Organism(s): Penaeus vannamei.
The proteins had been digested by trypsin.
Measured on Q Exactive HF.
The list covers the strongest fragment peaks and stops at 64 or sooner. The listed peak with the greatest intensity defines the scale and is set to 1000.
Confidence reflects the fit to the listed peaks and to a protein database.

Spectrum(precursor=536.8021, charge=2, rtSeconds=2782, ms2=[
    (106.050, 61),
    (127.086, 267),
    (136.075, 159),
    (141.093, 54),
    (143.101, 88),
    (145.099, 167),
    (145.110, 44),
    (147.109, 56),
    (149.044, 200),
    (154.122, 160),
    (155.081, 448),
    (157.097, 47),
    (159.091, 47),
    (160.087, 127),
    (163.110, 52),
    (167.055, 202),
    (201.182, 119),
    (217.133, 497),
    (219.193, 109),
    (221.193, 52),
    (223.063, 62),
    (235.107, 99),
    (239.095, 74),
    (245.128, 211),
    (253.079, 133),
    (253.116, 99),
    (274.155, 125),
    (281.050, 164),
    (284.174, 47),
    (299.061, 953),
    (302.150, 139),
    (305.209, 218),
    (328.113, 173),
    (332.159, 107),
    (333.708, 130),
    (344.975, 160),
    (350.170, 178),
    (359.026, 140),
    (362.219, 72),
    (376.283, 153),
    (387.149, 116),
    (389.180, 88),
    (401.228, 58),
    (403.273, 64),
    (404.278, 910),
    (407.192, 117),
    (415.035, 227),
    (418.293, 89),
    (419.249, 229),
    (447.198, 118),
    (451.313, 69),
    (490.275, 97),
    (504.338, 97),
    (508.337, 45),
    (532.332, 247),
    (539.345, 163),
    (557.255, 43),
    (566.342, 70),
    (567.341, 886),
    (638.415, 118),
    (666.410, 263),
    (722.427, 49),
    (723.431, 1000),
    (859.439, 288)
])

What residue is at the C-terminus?
Serine (S)

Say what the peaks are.
106.050 -> y1 | 136.075 -> Y immonium | 235.107 -> y2-18 | 253.116 -> y2 | 302.150 -> int GPF | 305.209 -> intact tag | 332.159 -> y3-18 | 350.170 -> y3 | 376.283 -> a1 | 389.180 -> y4-18 | 404.278 -> b1 | 407.192 -> y4 | 539.345 -> a2 | 567.341 -> b2 | 638.415 -> a3 | 666.410 -> b3 | 723.431 -> b4

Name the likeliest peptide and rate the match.
* [+304.2054]-VYVGPFS | high

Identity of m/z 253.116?
At m/z 253.116 the ion is y2, which denotes the last 2 residues (FS), charge 1+.

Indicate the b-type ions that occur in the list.
b1, b2, b3 and b4.

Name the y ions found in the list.
y1, y2, y3 and y4.

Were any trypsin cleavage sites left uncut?
No missed cleavages.